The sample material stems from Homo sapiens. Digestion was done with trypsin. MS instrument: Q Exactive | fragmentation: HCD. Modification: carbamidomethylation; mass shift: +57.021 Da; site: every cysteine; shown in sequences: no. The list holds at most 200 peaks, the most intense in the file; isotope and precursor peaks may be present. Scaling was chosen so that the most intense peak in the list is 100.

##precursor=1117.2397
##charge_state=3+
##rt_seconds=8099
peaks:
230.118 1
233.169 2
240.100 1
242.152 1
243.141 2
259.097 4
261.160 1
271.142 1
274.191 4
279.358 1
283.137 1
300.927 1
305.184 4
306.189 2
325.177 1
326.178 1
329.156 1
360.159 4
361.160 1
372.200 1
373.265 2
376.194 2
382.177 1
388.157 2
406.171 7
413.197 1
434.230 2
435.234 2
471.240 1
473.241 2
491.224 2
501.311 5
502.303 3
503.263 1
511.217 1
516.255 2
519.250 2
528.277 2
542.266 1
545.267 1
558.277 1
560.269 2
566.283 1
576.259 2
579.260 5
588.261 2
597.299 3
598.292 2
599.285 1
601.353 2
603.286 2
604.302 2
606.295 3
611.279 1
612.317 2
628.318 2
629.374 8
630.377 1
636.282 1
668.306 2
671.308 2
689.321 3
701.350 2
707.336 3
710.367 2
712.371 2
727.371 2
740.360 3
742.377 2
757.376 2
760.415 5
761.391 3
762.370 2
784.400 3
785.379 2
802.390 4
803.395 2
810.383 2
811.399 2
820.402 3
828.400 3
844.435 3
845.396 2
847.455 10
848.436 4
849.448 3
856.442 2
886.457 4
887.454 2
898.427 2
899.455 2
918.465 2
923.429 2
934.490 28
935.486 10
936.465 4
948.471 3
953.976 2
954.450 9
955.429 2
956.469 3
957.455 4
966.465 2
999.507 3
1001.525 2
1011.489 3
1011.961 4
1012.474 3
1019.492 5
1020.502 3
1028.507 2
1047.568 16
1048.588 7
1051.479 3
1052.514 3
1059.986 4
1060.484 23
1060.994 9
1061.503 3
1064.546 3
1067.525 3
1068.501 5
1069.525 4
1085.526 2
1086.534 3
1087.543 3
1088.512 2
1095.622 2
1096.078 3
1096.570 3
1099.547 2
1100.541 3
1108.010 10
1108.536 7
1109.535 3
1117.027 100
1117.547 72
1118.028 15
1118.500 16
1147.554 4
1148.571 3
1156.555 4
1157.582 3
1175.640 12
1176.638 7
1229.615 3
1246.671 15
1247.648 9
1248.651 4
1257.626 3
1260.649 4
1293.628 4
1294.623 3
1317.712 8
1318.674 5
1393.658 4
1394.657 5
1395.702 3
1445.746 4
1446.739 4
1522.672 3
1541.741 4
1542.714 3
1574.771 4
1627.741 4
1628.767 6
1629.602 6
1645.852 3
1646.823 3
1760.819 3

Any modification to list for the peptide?
None to report.

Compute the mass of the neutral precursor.
(m/z − 1.00728) × 3 = 3348.697 Da.

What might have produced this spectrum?
EEFISTLQAQLSQTQAEQAAQLSSMQQVVR
Confidence: almost certain, 99%
Lower-ranked matches: none

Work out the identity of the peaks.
[(934.49, "y8"), (1047.57, "y9"), (1246.67, "y11"), (1175.64, "y10"), (935.49, "y8 isotope"), (847.46, "y7"), (1317.71, "y12"), (629.37, "y5"), (1176.64, "y10 isotope"), (406.17, "b3"), (760.42, "y6"), (1019.49, "b9"), (501.31, "y4"), (1574.77, "y14"), (1260.65, "b11"), (802.39, "b7-H2O"), (274.19, "y2"), (1445.75, "y13"), (1147.55, "b10"), (1446.74, "y13 isotope"), (259.10, "b2"), (707.34, "b6"), (1229.62, "y11-NH3"), (820.40, "b7"), (1157.58, "y21-NH3++"), (689.32, "b6-H2O"), (1020.50, "b9 isotope"), (1645.85, "y15"), (948.47, "b8"), (519.25, "b4"), (803.40, "b7-H2O isotope"), (373.27, "y3"), (588.26, "b5-H2O"), (388.16, "b3-H2O"), (630.38, "y5 isotope"), (271.14, "int QAA"), (372.20, "y6-NH3++")]